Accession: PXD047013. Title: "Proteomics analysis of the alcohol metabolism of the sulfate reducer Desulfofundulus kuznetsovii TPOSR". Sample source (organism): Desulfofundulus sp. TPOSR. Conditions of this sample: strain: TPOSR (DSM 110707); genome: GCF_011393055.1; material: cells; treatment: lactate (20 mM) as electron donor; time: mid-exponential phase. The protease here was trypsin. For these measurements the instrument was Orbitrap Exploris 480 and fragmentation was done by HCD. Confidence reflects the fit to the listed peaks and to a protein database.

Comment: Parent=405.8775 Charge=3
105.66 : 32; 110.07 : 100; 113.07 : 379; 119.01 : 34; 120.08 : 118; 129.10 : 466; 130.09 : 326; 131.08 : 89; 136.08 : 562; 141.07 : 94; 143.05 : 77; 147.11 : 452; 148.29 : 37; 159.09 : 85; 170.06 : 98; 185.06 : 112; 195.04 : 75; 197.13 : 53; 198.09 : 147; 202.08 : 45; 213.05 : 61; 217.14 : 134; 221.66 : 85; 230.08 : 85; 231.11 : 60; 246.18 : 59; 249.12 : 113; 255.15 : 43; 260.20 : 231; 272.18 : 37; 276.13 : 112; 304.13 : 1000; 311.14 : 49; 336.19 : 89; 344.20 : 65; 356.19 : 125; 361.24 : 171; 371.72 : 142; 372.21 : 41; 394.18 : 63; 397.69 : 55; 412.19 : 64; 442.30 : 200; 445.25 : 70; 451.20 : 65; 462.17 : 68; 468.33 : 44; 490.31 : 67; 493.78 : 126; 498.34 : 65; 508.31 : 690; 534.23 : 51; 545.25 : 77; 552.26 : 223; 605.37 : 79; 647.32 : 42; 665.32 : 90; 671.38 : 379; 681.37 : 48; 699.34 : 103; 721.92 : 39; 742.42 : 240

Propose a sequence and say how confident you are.
DNPFHYPVVK [99%]

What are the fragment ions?
* 147.11 = y_1
* 246.18 = y_2
* 442.30 = y_4
* 221.66 = y_4²⁺
* 605.37 = y_5
* 742.42 = y_6
* 371.72 = y_6²⁺
* 445.25 = y_7²⁺
* 493.78 = y_8²⁺
* 230.08 = b_2
* 129.10 = y_1-H2O
* 130.09 = y_1-NH3
* 213.05 = b_2-NH3
* 202.08 = a_2
* 110.07 = immonium H
* 120.08 = immonium F
* 136.08 = immonium Y

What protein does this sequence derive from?
ATP-dependent 6-phosphofructokinase (pfkA, A0A1M6DFJ2, Desulfofundulus thermosubterraneus), residues 81 to 90.

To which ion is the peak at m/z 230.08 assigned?
What appears at m/z 230.08 is b_2, namely the first 2 residues (DN), charge 1+.